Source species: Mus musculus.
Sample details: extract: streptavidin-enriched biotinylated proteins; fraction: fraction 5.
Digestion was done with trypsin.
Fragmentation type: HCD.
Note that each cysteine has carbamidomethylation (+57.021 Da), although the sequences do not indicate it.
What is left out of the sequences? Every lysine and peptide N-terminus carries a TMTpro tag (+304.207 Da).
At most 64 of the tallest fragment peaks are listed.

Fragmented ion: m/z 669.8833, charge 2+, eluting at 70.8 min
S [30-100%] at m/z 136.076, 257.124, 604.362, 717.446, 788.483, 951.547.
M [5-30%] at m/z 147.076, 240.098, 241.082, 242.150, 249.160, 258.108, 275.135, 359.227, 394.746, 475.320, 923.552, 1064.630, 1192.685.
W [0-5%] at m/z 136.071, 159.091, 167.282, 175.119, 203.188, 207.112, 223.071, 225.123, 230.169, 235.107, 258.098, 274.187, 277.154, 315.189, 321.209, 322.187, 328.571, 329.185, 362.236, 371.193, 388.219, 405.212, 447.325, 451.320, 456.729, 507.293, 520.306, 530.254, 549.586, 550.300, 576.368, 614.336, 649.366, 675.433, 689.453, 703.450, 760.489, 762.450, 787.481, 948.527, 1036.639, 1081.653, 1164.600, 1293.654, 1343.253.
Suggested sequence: GIELAYLQQ (confidence 0.99)
Modified residues: only the fixed ones; Calculated monoisotopic mass: 1337.7516 Da; Bond coverage: 8 of 8; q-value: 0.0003; Protein: Deoxyguanosine kinase, mitochondrial (Dguok, Q9QX60); Termini: one end was not made by the enzyme
Peak assignments:
147.08,y1
275.14,y2
388.22,y3
362.24,b1
475.32,b2
604.36,b3
717.45,b4
788.48,b5
951.55,b6
1064.63,b7
1192.69,b8
257.12,y2-18
258.11,y2-17
371.19,y3-17
447.33,a2
576.37,a3
689.45,a4
760.49,a5
923.55,a6
1036.64,a7
207.11,int(AY-28)
235.11,int(AY)
242.15,int(LQ)
249.16,int(YL-28)
277.15,int(YL)
405.21,int(YLQ)
136.08,immonium Y